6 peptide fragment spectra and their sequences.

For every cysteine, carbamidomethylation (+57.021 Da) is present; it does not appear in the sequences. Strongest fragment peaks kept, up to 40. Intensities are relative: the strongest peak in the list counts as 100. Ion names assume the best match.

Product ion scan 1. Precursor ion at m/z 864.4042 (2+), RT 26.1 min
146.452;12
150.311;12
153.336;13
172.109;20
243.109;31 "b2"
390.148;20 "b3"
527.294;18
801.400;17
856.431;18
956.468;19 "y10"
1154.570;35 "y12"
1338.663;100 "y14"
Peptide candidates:
- NQM(ox)PSPTSTGTPSPGPR: probable
PTMs: oxidation on M3
Monoisotopic mass: 1726.7944 Da
Stretches of unproven order: N1-Q2, P4-S5, P6-T7, S8-R17

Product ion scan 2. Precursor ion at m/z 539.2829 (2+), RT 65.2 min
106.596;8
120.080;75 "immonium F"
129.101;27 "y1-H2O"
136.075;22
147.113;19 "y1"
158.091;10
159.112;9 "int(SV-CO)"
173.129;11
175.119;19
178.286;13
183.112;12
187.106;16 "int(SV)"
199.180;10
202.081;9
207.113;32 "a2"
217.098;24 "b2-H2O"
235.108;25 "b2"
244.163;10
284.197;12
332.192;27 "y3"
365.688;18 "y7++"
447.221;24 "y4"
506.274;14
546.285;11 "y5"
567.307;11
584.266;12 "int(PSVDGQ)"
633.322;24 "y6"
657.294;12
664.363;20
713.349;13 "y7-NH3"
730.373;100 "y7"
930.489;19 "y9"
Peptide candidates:
- FSLPSVDGQK: secure
PTMs: none
Monoisotopic mass: 1076.5502 Da
Stretches of unproven order: G8-Q9

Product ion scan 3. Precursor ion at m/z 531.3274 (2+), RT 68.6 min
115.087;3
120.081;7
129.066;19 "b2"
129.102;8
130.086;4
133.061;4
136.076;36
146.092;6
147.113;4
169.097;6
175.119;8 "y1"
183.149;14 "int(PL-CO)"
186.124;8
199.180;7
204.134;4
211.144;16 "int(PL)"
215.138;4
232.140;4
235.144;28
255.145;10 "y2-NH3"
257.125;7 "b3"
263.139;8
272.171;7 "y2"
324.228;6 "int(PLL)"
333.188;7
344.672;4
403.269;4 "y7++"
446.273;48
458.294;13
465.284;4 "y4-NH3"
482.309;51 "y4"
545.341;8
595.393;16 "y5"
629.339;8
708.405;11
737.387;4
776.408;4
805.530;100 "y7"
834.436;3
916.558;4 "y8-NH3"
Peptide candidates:
- GAQPLLPLPR: secure
PTMs: none
Monoisotopic mass: 1060.6393 Da
Stretches of unproven order: G1-A2, P4-L5, P7-L8

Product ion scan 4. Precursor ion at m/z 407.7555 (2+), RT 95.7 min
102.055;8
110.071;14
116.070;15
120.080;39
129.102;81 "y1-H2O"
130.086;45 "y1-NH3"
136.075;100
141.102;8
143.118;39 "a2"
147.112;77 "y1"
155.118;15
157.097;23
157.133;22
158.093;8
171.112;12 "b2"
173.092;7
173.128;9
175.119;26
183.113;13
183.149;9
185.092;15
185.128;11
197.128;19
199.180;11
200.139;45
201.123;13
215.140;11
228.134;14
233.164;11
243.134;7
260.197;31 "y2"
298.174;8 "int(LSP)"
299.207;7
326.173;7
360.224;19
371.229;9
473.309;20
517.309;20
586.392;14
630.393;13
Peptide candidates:
- GLSPSLLK: probable
PTMs: none
Monoisotopic mass: 813.4960 Da
Stretches of unproven order: G1-L2, S3-L6

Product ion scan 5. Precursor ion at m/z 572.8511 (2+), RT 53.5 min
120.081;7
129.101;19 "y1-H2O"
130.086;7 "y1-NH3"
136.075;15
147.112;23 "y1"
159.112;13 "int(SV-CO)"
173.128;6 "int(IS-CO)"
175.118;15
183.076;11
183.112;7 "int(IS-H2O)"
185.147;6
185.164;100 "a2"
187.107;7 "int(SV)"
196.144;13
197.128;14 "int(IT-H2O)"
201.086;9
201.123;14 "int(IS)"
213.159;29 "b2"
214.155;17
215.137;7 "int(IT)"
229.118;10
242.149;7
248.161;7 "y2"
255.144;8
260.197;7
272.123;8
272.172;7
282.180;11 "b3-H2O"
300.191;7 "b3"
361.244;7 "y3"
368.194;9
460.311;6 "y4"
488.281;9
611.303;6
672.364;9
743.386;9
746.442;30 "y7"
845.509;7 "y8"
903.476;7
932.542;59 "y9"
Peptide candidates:
- VISVGQTVITK: secure
PTMs: none
Monoisotopic mass: 1143.6863 Da
Stretches of unproven order: V1-I2, G5-T7

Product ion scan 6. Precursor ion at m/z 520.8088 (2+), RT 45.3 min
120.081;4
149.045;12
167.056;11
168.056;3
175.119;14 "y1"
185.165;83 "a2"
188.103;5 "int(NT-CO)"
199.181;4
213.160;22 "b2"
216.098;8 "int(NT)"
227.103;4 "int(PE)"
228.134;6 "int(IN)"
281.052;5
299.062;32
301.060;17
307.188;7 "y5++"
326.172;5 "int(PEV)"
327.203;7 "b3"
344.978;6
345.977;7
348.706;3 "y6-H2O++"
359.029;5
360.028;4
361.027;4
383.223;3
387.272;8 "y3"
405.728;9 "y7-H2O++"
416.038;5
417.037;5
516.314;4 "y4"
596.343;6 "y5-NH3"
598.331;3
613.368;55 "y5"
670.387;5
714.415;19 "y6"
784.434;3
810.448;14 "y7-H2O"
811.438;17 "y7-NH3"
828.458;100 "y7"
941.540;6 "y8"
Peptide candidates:
- VINTPEVLR: probable
PTMs: none
Monoisotopic mass: 1039.6026 Da
Stretches of unproven order: V7-L8

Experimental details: Sample origin: Homo sapiens. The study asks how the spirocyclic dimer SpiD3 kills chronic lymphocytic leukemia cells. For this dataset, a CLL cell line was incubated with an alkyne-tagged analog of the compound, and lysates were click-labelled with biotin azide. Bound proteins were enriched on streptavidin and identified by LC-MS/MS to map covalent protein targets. Protein digestion was performed with trypsin. The spectra come from Orbitrap Fusion Lumos, and fragmentation was by HCD.